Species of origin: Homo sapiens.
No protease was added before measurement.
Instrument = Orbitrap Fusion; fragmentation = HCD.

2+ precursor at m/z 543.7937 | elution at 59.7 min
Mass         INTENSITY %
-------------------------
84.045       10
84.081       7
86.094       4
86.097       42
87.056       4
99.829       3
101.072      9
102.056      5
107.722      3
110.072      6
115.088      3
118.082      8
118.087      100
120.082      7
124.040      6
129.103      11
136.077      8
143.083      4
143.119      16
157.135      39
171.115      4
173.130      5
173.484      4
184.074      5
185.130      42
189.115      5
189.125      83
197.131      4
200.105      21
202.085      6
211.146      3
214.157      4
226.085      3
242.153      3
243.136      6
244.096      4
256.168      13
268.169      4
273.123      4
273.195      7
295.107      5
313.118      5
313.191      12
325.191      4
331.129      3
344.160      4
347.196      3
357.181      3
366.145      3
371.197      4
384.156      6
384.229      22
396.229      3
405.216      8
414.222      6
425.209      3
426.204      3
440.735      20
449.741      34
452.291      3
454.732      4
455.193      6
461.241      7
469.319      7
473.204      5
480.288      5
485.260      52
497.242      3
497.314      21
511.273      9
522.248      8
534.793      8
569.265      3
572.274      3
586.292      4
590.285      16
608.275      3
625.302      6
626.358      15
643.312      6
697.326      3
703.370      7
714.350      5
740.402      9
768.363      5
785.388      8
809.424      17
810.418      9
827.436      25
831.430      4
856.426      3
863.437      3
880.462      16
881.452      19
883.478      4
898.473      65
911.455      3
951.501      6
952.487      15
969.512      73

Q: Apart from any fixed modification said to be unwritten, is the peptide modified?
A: No, there is none to report.

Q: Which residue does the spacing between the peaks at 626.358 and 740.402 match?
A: The two peaks differ by 114.044; this matches asparagine (N), residue mass 114.043.

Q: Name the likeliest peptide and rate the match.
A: {"ALAQIENSAAV": "99%"}

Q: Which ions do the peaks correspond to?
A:
* 118.087 = y1
* 189.125 = y2
* 347.196 = y4
* 461.241 = y5
* 590.285 = y6
* 703.370 = y7
* 831.430 = y8
* 185.130 = b2
* 256.168 = b3
* 384.229 = b4
* 497.314 = b5
* 626.358 = b6
* 740.402 = b7
* 827.436 = b8
* 898.473 = b9
* 969.512 = b10
* 171.115 = y2-H2O
* 242.153 = y3-H2O
* 572.274 = y6-H2O
* 480.288 = b5-NH3
* 809.424 = b8-H2O
* 880.462 = b9-H2O
* 881.452 = b9-NH3
* 951.501 = b10-H2O
* 952.487 = b10-NH3
* 157.135 = a2
* 469.319 = a5
* 534.793 = p-H2O++
* 115.088 = internal-AA-CO
* 143.083 = internal-AA
* 184.074 = internal-NS-H2O
* 200.105 = internal-AQ
* 202.085 = internal-NS
* 226.085 = internal-EN-H2O
* 243.136 = internal-IE
* 244.096 = internal-EN
* 273.123 = internal-NSA
* 313.118 = internal-ENS-H2O
* 313.191 = internal-LAQ
* 331.129 = internal-ENS
* 344.160 = internal-NSAA
* 357.181 = internal-IEN
* 371.197 = internal-QIE
* 84.045 = imm E-H2O
* 86.097 = imm L/I
* 87.056 = imm N
* 101.072 = imm Q
* 102.056 = imm E

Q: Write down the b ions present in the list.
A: b2, b3, b4, b5, b6, b7, b8, b9 and b10.

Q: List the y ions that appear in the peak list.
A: y1, y2, y4, y5, y6, y7 and y8.